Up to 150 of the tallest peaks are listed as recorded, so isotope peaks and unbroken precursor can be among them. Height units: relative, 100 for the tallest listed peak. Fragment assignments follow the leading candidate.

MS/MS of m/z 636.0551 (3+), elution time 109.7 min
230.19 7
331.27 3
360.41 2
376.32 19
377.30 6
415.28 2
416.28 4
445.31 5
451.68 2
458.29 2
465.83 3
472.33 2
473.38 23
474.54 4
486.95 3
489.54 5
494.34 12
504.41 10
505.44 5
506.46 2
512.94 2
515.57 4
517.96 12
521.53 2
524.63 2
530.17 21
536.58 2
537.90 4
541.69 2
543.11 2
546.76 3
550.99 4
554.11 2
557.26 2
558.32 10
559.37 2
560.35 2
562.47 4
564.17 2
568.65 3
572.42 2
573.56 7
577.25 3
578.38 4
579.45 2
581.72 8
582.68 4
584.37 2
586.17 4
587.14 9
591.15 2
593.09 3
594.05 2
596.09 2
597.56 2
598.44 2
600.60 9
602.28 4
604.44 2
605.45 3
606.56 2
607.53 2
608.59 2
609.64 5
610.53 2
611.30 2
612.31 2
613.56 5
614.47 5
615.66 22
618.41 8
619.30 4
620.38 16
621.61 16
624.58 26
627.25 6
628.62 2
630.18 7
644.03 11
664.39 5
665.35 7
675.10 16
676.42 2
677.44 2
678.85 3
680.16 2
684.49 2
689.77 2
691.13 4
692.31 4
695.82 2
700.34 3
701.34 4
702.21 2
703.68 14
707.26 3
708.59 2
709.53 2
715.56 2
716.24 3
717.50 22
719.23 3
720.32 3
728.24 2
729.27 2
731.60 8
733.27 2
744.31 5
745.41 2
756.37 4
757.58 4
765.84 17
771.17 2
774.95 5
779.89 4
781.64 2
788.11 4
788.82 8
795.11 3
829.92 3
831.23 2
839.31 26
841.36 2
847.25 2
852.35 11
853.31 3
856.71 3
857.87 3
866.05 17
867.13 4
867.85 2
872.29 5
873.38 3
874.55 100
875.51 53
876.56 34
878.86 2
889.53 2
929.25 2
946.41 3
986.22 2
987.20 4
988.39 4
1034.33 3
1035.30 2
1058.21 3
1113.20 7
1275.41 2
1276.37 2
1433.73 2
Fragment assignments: 331.27 b1, 376.32 y1, 377.30 y1 13C, 445.31 b2, 473.38 y2, 474.54 y2 13C, 517.96 y5^2, 530.17 a3, 558.32 b3, 559.37 b3 13C, 581.72 y6^2, 620.38 y3, 644.03 b7^2, 675.10 y7^2, 717.50 b8^2, 744.31 b4, 745.41 b4 13C, 765.84 b9^2
Candidate: (tmt)-TNLWQGK(tmt)FPK(tmt) [high]
Molecular formula: C82[13C]12H147N18[15N]3O20
Precursor mass error: -0.5 ppm
Explained intensity: 22%
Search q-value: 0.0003
From protein: Inactive C-alpha-formylglycine-generating enzyme 2 (SUMF2, Q8NBJ7)
Location: 193-202
Neutral mass: 1905.143 Da

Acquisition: Sampled organism(s): Homo sapiens. Conditions of this sample: run type: fraction series; material: hiPSC-derived pancreatic endocrine cells and adult pancreatic islets (mixed in TMT pool); extract: basic pH reversed-phase peptide fraction. Peptides were produced with trypsin as the protease. For these measurements the instrument was Orbitrap Fusion and fragmentation was done by CID. Expect fragment mass errors of up to 0.5 m/z.